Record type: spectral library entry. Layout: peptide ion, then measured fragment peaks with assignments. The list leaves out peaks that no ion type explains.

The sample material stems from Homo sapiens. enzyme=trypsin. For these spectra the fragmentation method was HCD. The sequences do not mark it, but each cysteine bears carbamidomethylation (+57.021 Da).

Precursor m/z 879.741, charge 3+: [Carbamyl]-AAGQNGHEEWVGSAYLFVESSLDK
120.081 ... 22 "Imm-F"
129.102 ... 16 "y1-H2O+"
136.076 ... 54 "Imm-Y"
147.113 ... 22 "y1+"
159.092 ... 47 "Imm-W"
262.140 ... 24 "y2+"
277.155 ... 17 "int YL"
462.257 ... 18 "y4+"
549.284 ... 35 "y5+"
611.761 ... 18 "b11++"
640.271 ... 20 "b12++"
660.319 ... 18 "y6-H2O+"
678.329 ... 38 "y6+"
679.282 ... 19 "b7+"
777.398 ... 37 "y7+"
808.320 ... 29 "b8+"
924.465 ... 72 "y8+"
937.364 ... 98 "b9+"
1037.550 ... 35 "y9+"
1123.442 ... 100 "b10+"
1194.521 ... 16 "a11+"
1200.617 ... 38 "y10+"
1222.516 ... 28 "b11+"
1348.562 ... 20 "b13-H2O+"
1415.717 ... 20 "y13+"
1419.599 ... 19 "b14-H2O+"
1437.618 ... 19 "b14+"
Posterior probability: 0.99